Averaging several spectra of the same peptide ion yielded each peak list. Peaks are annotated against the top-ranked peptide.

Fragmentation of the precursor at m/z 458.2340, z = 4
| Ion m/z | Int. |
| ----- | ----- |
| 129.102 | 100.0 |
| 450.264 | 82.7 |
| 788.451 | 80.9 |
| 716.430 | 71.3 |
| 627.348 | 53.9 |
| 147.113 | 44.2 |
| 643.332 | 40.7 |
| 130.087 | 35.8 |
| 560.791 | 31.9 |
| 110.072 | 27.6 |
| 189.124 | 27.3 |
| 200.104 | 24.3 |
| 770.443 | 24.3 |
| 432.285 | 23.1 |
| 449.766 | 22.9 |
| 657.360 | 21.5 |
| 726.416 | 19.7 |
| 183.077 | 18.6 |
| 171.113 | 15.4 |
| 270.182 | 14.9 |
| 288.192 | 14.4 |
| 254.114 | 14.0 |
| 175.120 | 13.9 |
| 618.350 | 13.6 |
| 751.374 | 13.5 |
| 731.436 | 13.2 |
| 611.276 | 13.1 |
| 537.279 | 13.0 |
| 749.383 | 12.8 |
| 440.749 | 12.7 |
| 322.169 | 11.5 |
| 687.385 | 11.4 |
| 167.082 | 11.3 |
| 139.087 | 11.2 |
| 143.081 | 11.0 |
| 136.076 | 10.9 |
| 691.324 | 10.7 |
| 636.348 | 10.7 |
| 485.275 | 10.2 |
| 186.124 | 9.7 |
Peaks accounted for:
175.120 → y1
537.279 → y4
636.348 → y5
751.374 → y6
560.791 → y10 2+
110.072 → H immonium
136.076 → Y immonium
First choice: VSLAHSDPSGKDVAYQR
Conf.: 0.90
Mods: none
Molecular formula: C78H124N24O27
Monoisotopic mass: 1828.9068 Da
Bonds covered: 5 of 16
Order not fixed by the main ion series: V1-D7, P8-K11, A14-Q16

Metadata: Species: Escherichia coli. Dissociation method: HCD.